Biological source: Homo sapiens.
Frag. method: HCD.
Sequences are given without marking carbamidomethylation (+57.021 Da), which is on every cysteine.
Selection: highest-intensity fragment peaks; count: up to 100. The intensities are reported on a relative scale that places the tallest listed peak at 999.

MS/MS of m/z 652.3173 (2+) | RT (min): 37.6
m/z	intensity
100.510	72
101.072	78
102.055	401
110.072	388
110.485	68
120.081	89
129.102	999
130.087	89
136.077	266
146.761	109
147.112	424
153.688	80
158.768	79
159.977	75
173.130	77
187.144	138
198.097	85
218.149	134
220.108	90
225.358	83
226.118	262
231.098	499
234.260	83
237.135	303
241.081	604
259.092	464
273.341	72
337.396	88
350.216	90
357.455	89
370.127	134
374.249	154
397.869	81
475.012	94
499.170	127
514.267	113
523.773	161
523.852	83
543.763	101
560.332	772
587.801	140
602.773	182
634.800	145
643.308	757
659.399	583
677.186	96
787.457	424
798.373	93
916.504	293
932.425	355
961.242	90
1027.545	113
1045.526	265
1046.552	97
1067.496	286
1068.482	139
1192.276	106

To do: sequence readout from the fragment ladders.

The 2+ precursor ion, m/z 652.3173, has neutral mass 1302.620 Da.

In the y series, reading runs from the C-terminus and begins at water plus a proton (19.018):
y1 147.112: +128.094 = K
y2 218.149: +71.037 = A
y3 374.249: +156.100 = R
y4 560.332: +186.083 = W
y5 659.399: +99.067 = V
y6 787.457: +128.058 = Q
y7 916.504: +129.047 = E
Delta (MH+ - last y): 387.12 = an open gap

Sequence with mass gaps: [gap 387.12]EQVWRAK.

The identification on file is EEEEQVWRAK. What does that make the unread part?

387.12 = EEE (calculated 387.128)
Peptide mass: 1302.620 Da (calculated).

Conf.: 0.99
Peak annotations: 129.102 y1-H2O; 560.332 y4; 643.308 precursor-H2O++; 241.081 b2-H2O; 659.399 y5; 231.098 a2; 259.092 b2; 787.457 y6; 147.112 y1; 102.055 a1; 916.504 y7; 1045.526 y8; 374.249 y3; 587.801 y9++; 1068.482 b8-H2O; 370.127 b3-H2O; 218.149 y2; 499.170 b4-H2O; 514.267 y8-H2O++; 1027.545 y8-H2O; 130.087 y1-NH3; 101.072 immonium Q